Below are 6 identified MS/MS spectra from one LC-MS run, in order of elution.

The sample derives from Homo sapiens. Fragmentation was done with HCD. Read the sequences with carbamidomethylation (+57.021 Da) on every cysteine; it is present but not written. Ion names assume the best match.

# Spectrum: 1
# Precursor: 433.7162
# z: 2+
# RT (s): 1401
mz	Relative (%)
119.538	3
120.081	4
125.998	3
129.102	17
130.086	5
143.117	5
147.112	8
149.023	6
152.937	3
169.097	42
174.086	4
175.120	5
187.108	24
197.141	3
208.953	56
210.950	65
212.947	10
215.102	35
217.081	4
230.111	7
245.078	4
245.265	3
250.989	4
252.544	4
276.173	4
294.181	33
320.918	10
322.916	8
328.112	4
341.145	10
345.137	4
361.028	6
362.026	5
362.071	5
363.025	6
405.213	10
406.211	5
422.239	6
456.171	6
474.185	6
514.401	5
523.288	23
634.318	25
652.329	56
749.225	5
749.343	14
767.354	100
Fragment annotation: 147.112 (y1 +K), 294.181 (y2 +F), 422.239 (y3 +Q), 523.288 (y4 +T), 652.329 (y5 +E), 767.354 (y6 +D), 215.102 (b2 +VD), 129.102 (y1-H2O), 130.086 (y1-NH3), 405.213 (y3-NH3), 634.318 (y5-H2O), 749.343 (y6-H2O), 187.108 (a2), 217.081 (internal DE-CO), 230.111 (internal TQ), 245.078 (internal DE), 474.185 (internal DETQ), 120.081 (Imm-F)
Rank 1: VDETQFK
Estimated confidence: secure
Mass error: -0.3 ppm | Matched intensity: 56% | Bonds covered: 6 of 6 | Order taken from the database: none

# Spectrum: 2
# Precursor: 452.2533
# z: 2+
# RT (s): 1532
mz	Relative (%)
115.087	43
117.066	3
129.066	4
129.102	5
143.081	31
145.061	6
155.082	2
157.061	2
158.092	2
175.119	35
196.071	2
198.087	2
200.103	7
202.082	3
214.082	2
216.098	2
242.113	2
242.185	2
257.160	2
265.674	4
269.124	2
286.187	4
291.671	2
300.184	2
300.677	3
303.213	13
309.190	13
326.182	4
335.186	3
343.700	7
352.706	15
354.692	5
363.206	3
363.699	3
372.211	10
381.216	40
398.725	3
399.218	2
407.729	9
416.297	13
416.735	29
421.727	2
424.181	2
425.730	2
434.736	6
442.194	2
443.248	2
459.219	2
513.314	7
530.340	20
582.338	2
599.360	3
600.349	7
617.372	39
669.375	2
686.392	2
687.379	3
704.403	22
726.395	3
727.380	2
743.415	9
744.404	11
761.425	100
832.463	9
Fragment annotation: 175.119 (y1 +R), 303.213 (y2 +K), 416.297 (y3 +L), 530.340 (y4 +N), 265.674 (y4++), 617.372 (y5 +S), 309.190 (y5++), 704.403 (y6 +S), 352.706 (y6++), 761.425 (y7 +G), 381.216 (y7++), 832.463 (y8 +A), 416.735 (y8++), 143.081 (b2 +AA), 200.103 (b3 +G), 158.092 (y1-NH3), 286.187 (y2-NH3), 513.314 (y4-NH3), 257.160 (y4-NH3++), 599.360 (y5-H2O), 600.349 (y5-NH3), 300.184 (y5-H2O++), 300.677 (y5-NH3++), 686.392 (y6-H2O), 687.379 (y6-NH3), 343.700 (y6-H2O++), 743.415 (y7-H2O), 744.404 (y7-NH3), 372.211 (y7-H2O++), 407.729 (y8-H2O++), 269.124 (b4-H2O), 115.087 (a2), 443.248 (prec-H2O++), 117.066 (internal GS-CO), 129.066 (internal AG), 145.061 (internal GS), 198.087 (internal AGS-H2O), 202.082 (internal SN), 216.098 (internal AGS), 242.185 (internal LK)
Rank 1: AAGSSNLKR
Estimated confidence: secure
Mass error: -1.5 ppm | Matched intensity: 89% | Bonds covered: 8 of 8 | Order taken from the database: none

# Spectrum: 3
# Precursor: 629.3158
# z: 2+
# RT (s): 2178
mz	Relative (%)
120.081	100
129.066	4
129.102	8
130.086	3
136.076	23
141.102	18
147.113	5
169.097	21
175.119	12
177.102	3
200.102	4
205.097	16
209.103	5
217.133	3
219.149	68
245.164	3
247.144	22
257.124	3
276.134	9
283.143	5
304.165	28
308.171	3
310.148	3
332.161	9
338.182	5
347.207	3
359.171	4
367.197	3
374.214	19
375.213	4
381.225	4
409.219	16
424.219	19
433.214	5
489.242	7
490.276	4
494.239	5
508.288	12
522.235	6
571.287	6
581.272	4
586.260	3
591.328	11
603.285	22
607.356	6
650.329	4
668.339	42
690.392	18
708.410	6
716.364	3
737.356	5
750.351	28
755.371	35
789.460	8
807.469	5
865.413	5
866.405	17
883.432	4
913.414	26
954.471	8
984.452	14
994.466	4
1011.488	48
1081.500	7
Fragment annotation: 147.113 (y1 +K), 367.197 (y3 +GY), 424.219 (y4 +G), 571.287 (y5 +F), 668.339 (y6 +P), 755.371 (y7 +S), 883.432 (y8 +Q), 954.471 (y9 +A), 1011.488 (y10 +G), 247.144 (b2 +VF), 304.165 (b3 +G), 129.102 (y1-H2O), 130.086 (y1-NH3), 737.356 (y7-H2O), 865.413 (y8-H2O), 866.405 (y8-NH3), 433.214 (y8-H2O++), 994.466 (y10-NH3), 219.149 (a2), 129.066 (internal GA), 177.102 (internal FG-CO), 200.102 (internal AQ), 205.097 (internal FG), 257.124 (internal GAQ), 276.134 (internal FGA), 332.161 (internal SPF), 359.171 (internal PFGG), 522.235 (internal PFGGY), 120.081 (Imm-F), 136.076 (Imm-Y)
Rank 1: VFGAQSPFGGYK
Estimated confidence: secure
Mass error: -1.5 ppm | Matched intensity: 62% | Bonds covered: 9 of 11 | Order taken from the database: V1-F2, G10-Y11

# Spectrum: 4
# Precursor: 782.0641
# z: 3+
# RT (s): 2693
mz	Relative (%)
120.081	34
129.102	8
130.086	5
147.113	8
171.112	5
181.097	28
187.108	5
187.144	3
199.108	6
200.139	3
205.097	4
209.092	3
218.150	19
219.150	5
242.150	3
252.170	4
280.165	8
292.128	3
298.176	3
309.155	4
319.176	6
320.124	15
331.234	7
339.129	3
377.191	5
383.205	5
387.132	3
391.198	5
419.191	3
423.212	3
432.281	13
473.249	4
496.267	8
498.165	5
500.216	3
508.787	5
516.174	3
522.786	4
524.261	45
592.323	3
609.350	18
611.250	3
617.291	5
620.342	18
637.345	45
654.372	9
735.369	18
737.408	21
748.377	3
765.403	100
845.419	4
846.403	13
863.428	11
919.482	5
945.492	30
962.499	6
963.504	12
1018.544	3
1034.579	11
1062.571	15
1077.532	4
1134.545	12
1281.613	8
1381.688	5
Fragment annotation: 147.113 (y1 +K), 218.150 (y2 +A), 331.234 (y3 +I), 432.281 (y4 +T), 620.342 (y6 +GM), 735.369 (y7 +D), 863.428 (y8 +Q), 962.499 (y9 +V), 1077.532 (y10 +D), 1134.545 (y11 +G), 1281.613 (y12 +F), 377.191 (b3 +RGY), 524.261 (b4 +F), 637.345 (b5 +I), 319.176 (b5++), 765.403 (b6 +Q), 383.205 (b6++), 963.504 (b8 +PT), 1062.571 (b9 +V), 1381.688 (b12 +FGD), 129.102 (y1-H2O), 130.086 (y1-NH3), 200.139 (y2-H2O), 846.403 (y8-NH3), 748.377 (b6-NH3), 945.492 (b8-H2O), 473.249 (b8-H2O++), 522.786 (b9-H2O++), 496.267 (a4), 609.350 (a5), 737.408 (a6), 1034.579 (a9), 171.112 (internal PT-CO), 181.097 (internal PT-H2O), 199.108 (internal PT), 205.097 (internal FG), 242.150 (internal IQ), 280.165 (internal PTV-H2O), 298.176 (internal PTV), 320.124 (internal FGD), 419.191 (internal VFGD), 617.291 (internal PTVFGD), 120.081 (Imm-F)
Rank 1: RGYFIQPTVFGDVQDGMTIAK as its M+1 isotope
Estimated confidence: probable
Matched intensity: 88% | Bonds covered: 16 of 20 | Order taken from the database: R1-Y3, P7-T8, G16-M17

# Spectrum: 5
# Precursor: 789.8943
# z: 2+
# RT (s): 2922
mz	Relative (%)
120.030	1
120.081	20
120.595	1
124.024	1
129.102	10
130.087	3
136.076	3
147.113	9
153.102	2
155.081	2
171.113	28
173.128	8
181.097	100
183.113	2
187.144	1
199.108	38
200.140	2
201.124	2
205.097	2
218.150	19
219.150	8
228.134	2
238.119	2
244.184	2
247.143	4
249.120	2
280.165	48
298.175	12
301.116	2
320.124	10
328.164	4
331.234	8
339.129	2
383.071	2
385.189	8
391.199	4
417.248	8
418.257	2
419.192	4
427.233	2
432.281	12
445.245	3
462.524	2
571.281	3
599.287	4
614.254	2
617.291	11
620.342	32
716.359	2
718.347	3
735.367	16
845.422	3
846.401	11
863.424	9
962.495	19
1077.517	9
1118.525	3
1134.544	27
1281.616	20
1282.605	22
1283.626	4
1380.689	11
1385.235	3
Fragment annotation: 147.113 (y1 +K), 218.150 (y2 +A), 331.234 (y3 +I), 432.281 (y4 +T), 620.342 (y6 +GM), 735.367 (y7 +D), 863.424 (y8 +Q), 962.495 (y9 +V), 1077.517 (y10 +D), 1134.544 (y11 +G), 1281.616 (y12 +F), 1380.689 (y13 +V), 199.108 (b2 +PT), 298.175 (b3 +V), 445.245 (b4 +F), 617.291 (b6 +GD), 716.359 (b7 +V), 129.102 (y1-H2O), 130.087 (y1-NH3), 200.140 (y2-H2O), 201.124 (y2-NH3), 718.347 (y7-NH3), 845.422 (y8-H2O), 846.401 (y8-NH3), 181.097 (b2-H2O), 280.165 (b3-H2O), 427.233 (b4-H2O), 599.287 (b6-H2O), 171.113 (a2), 417.248 (a4), 205.097 (internal FG), 219.150 (internal VF-CO), 228.134 (internal VQ), 247.143 (internal VF), 301.116 (internal QDG), 320.124 (internal FGD), 419.192 (internal VFGD), 120.081 (Imm-F)
Rank 1: PTVFGDVQDGMTIAK
Estimated confidence: secure
Mass error: -1.2 ppm | Matched intensity: 86% | Bonds covered: 12 of 14 | Order taken from the database: P1-T2, G10-M11

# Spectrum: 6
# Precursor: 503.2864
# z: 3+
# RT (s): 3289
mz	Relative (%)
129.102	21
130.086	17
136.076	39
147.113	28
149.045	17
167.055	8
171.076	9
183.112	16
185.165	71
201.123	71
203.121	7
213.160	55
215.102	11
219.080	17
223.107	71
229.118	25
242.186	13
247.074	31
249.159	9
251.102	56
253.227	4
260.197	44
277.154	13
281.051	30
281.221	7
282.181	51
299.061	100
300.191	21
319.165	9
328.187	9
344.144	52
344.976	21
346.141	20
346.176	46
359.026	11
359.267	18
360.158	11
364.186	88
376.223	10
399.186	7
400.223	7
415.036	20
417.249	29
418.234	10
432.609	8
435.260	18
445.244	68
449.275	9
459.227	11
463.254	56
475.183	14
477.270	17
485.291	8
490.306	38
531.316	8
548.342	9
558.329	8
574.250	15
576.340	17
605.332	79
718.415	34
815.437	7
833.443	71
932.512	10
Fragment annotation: 147.113 (y1 +K), 260.197 (y2 +L), 359.267 (y3 +V), 490.306 (y4 +M), 605.332 (y5 +D), 718.415 (y6 +L), 833.443 (y7 +D), 932.512 (y8 +V), 213.160 (b2 +VI), 300.191 (b3 +S), 463.254 (b4 +Y), 576.340 (b5 +L), 129.102 (y1-H2O), 130.086 (y1-NH3), 242.186 (y2-H2O), 815.437 (y7-H2O), 282.181 (b3-H2O), 445.244 (b4-H2O), 558.329 (b5-H2O), 185.165 (a2), 435.260 (a4), 548.342 (a5), 183.112 (internal IS-H2O), 201.123 (internal IS), 215.102 (internal VD), 219.080 (internal DM-CO), 223.107 (internal SY-CO), 229.118 (internal DL), 247.074 (internal DM), 249.159 (internal YL-CO), 251.102 (internal SY), 277.154 (internal YL), 328.187 (internal LVD), 344.144 (internal DLD), 346.141 (internal DMV), 346.176 (internal ISY-H2O), 360.158 (internal LDM), 364.186 (internal ISY), 376.223 (internal YLV), 459.227 (internal LDMV), 475.183 (internal DLDM), 477.270 (internal ISYL), 136.076 (Imm-Y)
Rank 1: VISYLVDLDMVLK
Estimated confidence: secure
Mass error: +0.4 ppm | Matched intensity: 80% | Bonds covered: 11 of 12 | Order taken from the database: V1-I2